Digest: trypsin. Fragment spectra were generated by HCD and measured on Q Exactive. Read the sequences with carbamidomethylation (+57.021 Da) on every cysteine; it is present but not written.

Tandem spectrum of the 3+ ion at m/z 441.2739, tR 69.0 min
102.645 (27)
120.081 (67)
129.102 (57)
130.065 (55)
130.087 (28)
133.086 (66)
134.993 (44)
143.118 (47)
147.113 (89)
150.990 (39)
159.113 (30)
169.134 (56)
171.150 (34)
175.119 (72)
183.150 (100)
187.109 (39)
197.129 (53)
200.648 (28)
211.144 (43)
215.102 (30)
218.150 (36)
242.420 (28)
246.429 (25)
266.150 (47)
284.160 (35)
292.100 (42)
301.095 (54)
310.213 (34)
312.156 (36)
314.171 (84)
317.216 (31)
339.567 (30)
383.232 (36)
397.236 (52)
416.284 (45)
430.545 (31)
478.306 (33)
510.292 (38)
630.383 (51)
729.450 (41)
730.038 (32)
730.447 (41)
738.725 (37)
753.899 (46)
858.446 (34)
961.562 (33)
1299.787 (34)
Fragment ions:
129.10	y(1)-18
130.09	y(1)-17
147.11	y(1)
159.11	y(3)^2+
187.11	b(2)
218.15	y(2)
266.15	int(SVP-18)
284.16	int(SVP)
310.21	int(VPL)
312.16	int(PVD)
314.17	int(VDV)
317.22	y(3)
383.23	b(4)
416.28	y(4)
478.31	b(5)-18
510.29	int(PVDVV)
630.38	y(6)
729.45	y(7)
Candidates, best first:
- VSVPLPVDVVVAK (very likely, 95%)
Modified residues: none
Chemical formula: C62H108N14O17
Monoisotopic mass: 1320.8017 Da
Precursor error: -1.4 ppm
Bonds covered: 8 of 12
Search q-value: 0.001
Precursor neutral mass: 1320.800 Da
Residues the ladder does not order: V1-S2, V3-P4, L5-P6, D8-V9